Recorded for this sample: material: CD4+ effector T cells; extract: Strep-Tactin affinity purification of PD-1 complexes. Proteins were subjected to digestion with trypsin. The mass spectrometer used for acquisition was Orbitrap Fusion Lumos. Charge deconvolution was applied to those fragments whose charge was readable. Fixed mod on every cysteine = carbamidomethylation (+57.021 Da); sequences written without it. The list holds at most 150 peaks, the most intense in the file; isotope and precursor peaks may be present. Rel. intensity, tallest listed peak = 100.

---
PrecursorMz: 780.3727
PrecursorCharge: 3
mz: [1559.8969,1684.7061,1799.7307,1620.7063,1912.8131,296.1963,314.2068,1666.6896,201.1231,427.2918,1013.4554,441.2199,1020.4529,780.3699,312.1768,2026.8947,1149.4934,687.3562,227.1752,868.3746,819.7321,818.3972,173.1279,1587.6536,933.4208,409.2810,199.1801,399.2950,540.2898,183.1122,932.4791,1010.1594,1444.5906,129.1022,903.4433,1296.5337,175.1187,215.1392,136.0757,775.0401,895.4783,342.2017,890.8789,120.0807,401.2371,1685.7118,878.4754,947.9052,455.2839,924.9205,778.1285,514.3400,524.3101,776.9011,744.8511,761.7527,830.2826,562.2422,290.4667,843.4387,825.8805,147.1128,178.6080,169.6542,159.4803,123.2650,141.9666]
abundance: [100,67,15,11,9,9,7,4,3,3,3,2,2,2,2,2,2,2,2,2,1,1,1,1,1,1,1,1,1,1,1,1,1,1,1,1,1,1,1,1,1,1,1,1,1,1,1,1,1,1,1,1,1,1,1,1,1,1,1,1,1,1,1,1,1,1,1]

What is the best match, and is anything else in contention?
ISLLLDPGSFM[+15.9949]ESDMFVEHR [98%]

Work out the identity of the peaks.
  120.0807 imm. F
  173.1279 a2
  175.1187 y1
  183.1122 b2-H2O
  199.1801 int LL-CO
  201.1231 b2
  227.1752 int LL
  296.1963 b3-H2O
  312.1768 y2
  314.2068 b3
  342.2017 int LLD
  399.2950 a4
  409.2810 b4-H2O
  427.2918 b4
  441.2199 y3
  455.2839 int LLLD
  540.2898 y4
  687.3562 y5
  780.3699 prec+++
  818.3972 y6
  933.4208 y7
  947.9052 y16-H2O++
  1013.4554 y17++
  1020.4529 y8
  1149.4934 y9
  1296.5337 y10
  1587.6536 y13
  1620.7063 y14-CH4SO
  1666.6896 y14-H2O
  1684.7061 y14
  1685.7118 y14 M+1
  1799.7307 y15
  1912.8131 y16

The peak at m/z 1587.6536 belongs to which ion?
m/z 1587.6536 is due to y13, that is, the last 13 residues (GSFMESDMFVEHR), charge 1+.

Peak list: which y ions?
y1, y2, y3, y4, y5, y6, y7, y8, y9, y10, y13, y14, y15, y16 and y17.

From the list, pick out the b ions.
b2, b3 and b4.

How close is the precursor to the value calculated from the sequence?
Theoretical m/z = 780.3731, thus error = -0.5 ppm.